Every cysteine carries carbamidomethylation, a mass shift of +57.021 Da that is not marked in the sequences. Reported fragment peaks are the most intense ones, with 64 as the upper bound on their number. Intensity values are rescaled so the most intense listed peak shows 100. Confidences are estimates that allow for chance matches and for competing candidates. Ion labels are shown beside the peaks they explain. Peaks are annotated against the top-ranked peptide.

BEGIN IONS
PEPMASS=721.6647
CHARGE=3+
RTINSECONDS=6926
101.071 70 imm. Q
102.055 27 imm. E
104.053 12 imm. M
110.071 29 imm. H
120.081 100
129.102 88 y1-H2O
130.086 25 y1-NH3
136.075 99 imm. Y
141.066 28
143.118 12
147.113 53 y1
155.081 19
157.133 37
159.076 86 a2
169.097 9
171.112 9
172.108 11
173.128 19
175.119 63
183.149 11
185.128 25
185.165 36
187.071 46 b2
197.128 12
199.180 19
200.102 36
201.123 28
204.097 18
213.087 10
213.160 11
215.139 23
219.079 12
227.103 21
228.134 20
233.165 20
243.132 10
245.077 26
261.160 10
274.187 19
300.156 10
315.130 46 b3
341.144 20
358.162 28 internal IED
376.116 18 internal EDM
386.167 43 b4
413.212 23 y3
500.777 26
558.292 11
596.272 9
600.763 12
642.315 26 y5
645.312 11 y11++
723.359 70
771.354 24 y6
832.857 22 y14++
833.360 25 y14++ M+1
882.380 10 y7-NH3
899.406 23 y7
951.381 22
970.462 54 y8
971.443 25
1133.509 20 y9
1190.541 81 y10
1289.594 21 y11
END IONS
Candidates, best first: {"N(deam)AQAIEDMVGYAQETQHEK": 0.98}
Mods: deamidation on N1
Precursor mass error: +6.3 ppm
From protein: 26S proteasome non-ATPase regulatory subunit 1 (PSMD1, Q99460)
Position in protein: 525-543
Species: Homo sapiens
Measured neutral mass: 2161.972 Da
Order not fixed by the main ion series: N1-A2, E6-M8, T15-Q16, H17-E18

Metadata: This one is from Homo sapiens. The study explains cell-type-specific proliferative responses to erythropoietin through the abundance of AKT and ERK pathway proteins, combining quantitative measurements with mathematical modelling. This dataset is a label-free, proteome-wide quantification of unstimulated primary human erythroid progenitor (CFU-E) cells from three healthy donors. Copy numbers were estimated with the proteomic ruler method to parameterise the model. Conditions of this sample: strain: primary erythroid progenitor (CFU-E) cells; material: whole cell lysate; clinical group: healthy donor; treatment: unstimulated, growth factor deprived; method: label-free LC-MS/MS, Q Exactive. The digest was prepared with trypsin. Precursor fragmentation: HCD.